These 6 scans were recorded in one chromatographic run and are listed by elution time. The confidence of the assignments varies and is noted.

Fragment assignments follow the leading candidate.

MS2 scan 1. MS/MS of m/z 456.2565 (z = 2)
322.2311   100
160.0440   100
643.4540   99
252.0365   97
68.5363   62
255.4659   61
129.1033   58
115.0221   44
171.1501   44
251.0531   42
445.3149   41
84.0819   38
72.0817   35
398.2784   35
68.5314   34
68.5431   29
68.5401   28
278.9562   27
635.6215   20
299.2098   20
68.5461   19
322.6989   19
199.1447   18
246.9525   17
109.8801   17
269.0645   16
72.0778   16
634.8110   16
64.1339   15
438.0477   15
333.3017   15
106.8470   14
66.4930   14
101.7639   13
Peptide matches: unknown

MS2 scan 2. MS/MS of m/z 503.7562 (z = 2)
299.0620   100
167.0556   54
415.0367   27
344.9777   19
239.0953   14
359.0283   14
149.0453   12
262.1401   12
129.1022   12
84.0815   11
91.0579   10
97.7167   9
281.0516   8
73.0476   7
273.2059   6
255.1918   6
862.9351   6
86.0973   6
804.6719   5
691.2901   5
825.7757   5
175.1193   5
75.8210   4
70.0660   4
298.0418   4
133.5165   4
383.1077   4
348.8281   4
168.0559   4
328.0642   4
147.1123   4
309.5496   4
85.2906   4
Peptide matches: unknown

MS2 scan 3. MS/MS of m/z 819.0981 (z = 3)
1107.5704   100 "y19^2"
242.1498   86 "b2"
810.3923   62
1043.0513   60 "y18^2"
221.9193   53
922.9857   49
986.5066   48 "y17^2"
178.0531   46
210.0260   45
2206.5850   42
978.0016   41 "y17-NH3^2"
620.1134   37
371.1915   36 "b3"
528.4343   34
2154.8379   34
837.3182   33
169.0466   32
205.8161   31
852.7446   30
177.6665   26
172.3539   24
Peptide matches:
- LQELQEELANEKEKQAALQSR | 60%

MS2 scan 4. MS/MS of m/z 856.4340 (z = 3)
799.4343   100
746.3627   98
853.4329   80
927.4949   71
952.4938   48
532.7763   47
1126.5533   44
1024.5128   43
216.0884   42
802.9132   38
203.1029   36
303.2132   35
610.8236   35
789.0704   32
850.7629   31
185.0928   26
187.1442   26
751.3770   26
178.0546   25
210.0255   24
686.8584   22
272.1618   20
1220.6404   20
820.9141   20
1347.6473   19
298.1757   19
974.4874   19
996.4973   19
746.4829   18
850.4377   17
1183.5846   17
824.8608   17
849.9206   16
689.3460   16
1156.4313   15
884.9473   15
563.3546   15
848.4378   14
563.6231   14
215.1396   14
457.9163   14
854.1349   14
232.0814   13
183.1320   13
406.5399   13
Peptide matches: no confident match

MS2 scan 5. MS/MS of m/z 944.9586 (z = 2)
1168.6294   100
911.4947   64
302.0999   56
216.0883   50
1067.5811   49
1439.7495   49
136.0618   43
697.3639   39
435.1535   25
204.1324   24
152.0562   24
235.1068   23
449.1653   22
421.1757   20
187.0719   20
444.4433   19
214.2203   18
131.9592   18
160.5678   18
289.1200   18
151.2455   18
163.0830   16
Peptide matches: no reliable match

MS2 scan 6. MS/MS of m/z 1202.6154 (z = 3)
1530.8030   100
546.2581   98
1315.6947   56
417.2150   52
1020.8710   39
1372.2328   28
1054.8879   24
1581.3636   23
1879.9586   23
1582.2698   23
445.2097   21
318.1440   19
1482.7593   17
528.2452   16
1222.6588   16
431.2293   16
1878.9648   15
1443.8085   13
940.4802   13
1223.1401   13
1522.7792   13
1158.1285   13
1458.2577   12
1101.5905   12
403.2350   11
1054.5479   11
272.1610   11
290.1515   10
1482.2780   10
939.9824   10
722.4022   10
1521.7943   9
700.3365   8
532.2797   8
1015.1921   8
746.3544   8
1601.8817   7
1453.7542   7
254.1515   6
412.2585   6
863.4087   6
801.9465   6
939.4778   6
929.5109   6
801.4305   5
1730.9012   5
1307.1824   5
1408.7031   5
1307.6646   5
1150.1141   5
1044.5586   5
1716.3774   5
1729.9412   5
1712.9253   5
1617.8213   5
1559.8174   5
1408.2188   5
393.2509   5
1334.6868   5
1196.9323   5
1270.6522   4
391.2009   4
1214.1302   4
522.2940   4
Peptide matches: no confident match

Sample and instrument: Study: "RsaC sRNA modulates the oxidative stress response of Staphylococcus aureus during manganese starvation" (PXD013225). The sample analysed here came from Staphylococcus aureus. Cytoplasmic protein extracts from cells grown 6 h, trypsin digestion, label-free spectral count nanoLC-MS/MS (TripleTOF 5600 or Q Exactive), in triplicate. Conditions of this sample: material: cytoplasmic proteins; method: label-free nanoLC-MS/MS. Proteolysis was carried out with trypsin.